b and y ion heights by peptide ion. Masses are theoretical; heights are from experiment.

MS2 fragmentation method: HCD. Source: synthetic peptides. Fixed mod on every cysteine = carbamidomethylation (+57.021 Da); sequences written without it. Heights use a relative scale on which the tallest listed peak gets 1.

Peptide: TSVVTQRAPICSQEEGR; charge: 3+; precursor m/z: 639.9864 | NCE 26
189.0870 0.19 b2+
232.1404 0.03 y2+
288.1554 0.18 b3+
361.1830 0.02 y3+
386.7192 0.02 b7++
387.2238 0.09 b4+
422.2378 0.04 b8++
433.1771 0.03 y7++
470.7642 0.02 b9++
488.2715 0.01 b5+
490.2256 0.03 y4+
538.2455 0.06 y9++
573.7640 0.02 y10++
607.3215 0.01 b11++
618.2842 0.03 y5+
651.8146 0.09 y11++
705.3162 0.08 y6+
715.8439 0.20 y12++
766.3677 1.00 y13++
772.4312 0.01 b7+
815.9019 0.97 y14++
843.4683 0.05 b8+
865.4362 0.37 y15++
908.9521 0.06 y16++
978.4309 0.01 y8+
1053.6051 0.02 b10+
1075.4836 0.04 y9+

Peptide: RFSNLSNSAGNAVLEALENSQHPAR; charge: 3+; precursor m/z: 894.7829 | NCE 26
175.1190 0.17 y1+
343.2088 0.75 y3+
480.2677 0.25 y4+
526.2676 0.08 y9++
574.7758 0.17 b11++
610.2944 1.00 b12++
618.3358 0.08 b5+
659.8286 0.33 b13++
682.8495 0.08 y12++
695.3583 0.17 y6+
716.3706 0.17 b14++
780.8919 0.25 b15++
809.4012 0.42 y7+
816.4105 0.25 b16++
819.4108 0.17 b7+
938.4438 0.42 y8+
977.4799 0.08 b9+
1051.5280 0.33 y9+
1122.5651 0.42 y10+
1148.5443 0.17 b11+
1170.5699 0.42 b22++
1219.5814 0.42 b12+
1251.6077 0.42 y11+
1254.6150 0.08 b24++
1318.6498 0.25 b13+
1364.6917 0.42 y12+
1463.7601 0.25 y13+

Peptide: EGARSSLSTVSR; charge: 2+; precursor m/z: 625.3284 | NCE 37
175.1190 0.54 y1+
187.0713 0.13 b2+
258.1085 0.02 b3+
262.1510 0.12 y2+
351.1825 0.02 b7++
361.2194 0.06 y3+
414.2096 0.13 b4+
462.2671 0.09 y4+
496.7778 0.03 y9++
501.2416 0.03 b5+
532.2964 0.08 y10++
549.2991 0.30 y5+
560.8071 1.00 y11++
588.2736 0.03 b6+
662.3832 0.16 y6+
701.3577 0.08 b7+
749.4152 0.34 y7+
788.3897 0.11 b8+
836.4472 0.67 y8+
889.4374 0.30 b9+
988.5058 0.15 b10+
1075.5378 0.15 b11+

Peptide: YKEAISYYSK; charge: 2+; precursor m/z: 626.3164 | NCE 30
147.1128 0.09 y1+
234.1448 0.23 y2+
292.1656 0.33 b2+
397.2082 0.23 y3+
421.2082 0.22 b3+
492.2453 0.07 b4+
544.7848 0.38 y9++
560.2715 0.11 y4+
605.3293 0.06 b5+
647.3035 0.36 y5+
692.3614 0.04 b6+
760.3876 0.21 y6+
831.4247 0.40 y7+
855.4247 0.05 b7+
960.4673 1.00 y8+
1018.4880 0.03 b8+
1088.5623 0.06 y9+
1105.5200 0.02 b9+

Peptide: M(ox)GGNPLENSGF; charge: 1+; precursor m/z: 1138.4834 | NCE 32
166.0863 0.02 y1+
205.0641 0.10 b2+
223.1077 0.03 y2+
262.0856 0.06 b3+
310.1397 0.05 y3+
376.1285 0.76 b4+
424.1827 0.03 y4+
473.1813 0.15 b5+
553.2253 0.05 y5+
586.2654 0.36 b6+
666.3093 0.02 y6+
715.3079 0.43 b7+
763.3621 1.00 y7+
829.3509 0.11 b8+
877.4050 0.03 y8+
916.3829 0.06 b9+
973.4044 0.02 b10+
991.4479 0.02 y10+